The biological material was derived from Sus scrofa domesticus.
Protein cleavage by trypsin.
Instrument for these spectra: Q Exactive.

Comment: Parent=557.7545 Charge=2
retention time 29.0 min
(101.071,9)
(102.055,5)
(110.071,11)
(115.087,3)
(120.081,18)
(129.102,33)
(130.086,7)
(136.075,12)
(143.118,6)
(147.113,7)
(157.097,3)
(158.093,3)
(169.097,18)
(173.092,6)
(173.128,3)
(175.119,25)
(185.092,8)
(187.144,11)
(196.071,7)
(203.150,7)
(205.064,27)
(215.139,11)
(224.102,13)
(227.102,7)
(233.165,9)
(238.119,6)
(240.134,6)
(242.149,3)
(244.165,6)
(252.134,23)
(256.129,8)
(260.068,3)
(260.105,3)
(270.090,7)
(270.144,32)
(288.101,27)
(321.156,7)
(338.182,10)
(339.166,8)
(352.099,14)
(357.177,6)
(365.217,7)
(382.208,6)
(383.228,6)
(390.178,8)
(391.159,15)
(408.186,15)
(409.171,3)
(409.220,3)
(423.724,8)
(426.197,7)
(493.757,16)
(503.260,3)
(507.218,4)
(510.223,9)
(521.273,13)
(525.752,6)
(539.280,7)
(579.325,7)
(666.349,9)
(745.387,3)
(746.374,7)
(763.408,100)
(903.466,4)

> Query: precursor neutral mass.
1113.494 Da, where the mass equals 2 times (m/z − 1.00728).

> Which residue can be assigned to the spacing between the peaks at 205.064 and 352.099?
gap=147.035; residue=methionine (M) with oxidation; residue mass=147.035

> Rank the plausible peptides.
M[+15.9949]GM[+15.9949]PSGLAYR [0.99]

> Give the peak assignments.
136.075 imm. Y | 158.093 y1-NH3 | 175.119 y1 | 205.064 b2 | 242.149 int GLA | 288.101 b3-CH4SO | 321.156 y2-NH3 | 338.182 y2 | 352.099 b3 | 382.208 y7++ | 409.220 y3 | 525.752 parent-CH4SO++ | 579.325 y5 | 763.408 y7 | 903.466 y9-CH4SO

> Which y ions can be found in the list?
y1, y2, y3, y5 and y7.

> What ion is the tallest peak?
At m/z 763.408 the ion is y7, which denotes the last 7 residues (PSGLAYR), charge 1+.

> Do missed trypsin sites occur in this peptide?
No, none.

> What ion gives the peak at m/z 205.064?
That's b2 at m/z 205.064, in other words the first 2 residues (MG), charge 1+.